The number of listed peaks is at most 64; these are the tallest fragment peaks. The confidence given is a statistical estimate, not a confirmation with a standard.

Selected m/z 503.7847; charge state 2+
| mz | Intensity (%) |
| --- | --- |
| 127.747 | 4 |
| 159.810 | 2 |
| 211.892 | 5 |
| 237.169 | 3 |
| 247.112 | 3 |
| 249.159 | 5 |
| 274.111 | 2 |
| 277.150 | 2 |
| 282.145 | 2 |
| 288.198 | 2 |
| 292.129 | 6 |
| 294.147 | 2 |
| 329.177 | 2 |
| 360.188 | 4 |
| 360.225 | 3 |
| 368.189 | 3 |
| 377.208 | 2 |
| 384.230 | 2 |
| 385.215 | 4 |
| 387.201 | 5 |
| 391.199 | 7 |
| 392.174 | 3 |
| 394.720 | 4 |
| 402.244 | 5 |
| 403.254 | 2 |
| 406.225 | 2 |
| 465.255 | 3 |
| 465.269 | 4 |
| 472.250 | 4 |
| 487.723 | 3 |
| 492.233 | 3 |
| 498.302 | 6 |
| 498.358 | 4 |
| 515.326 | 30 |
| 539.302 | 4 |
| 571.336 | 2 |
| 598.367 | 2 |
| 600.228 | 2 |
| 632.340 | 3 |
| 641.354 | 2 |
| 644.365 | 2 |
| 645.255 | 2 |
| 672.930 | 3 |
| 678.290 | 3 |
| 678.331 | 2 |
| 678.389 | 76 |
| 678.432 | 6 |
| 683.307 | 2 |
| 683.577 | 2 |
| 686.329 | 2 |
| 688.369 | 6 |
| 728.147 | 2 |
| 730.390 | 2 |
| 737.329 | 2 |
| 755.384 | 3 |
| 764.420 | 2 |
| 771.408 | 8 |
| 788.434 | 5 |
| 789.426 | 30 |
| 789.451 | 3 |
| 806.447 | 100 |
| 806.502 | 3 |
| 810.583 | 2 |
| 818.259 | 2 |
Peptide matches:
1. SLQYLNLR (99%)
Mods: none
Elemental formula: C45H75N13O13
Calculated monoisotopic mass: 1005.5607 Da
Precursor mass error: -5.8 ppm
Explained intensity: 63%
Cleavages seen: 5 of 7
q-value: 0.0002
Source protein: Leucine-rich repeat-containing protein 23 (Lrrc23, O35125)
Protein positions: 243-250
Taxon: Mus musculus
Neutral mass: 1005.555 Da
Residues whose order the peaks leave open: S1-L2, L7-R8
Fragment annotation: int. YL-CO 249.16, int. YL 277.15, y2 288.20, int. QY 292.13, b3 329.18, y3-H2O 384.23, y3-NH3 385.22, y3 402.24, y4-NH3 498.30, y4 515.33, y5 678.39, y6-NH3 789.43, y6 806.45

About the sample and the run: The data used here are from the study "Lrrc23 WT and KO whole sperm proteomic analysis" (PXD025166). Sample origin: Mus musculus. Digested with trypsin. The instrument in this experiment was timsTOF Pro.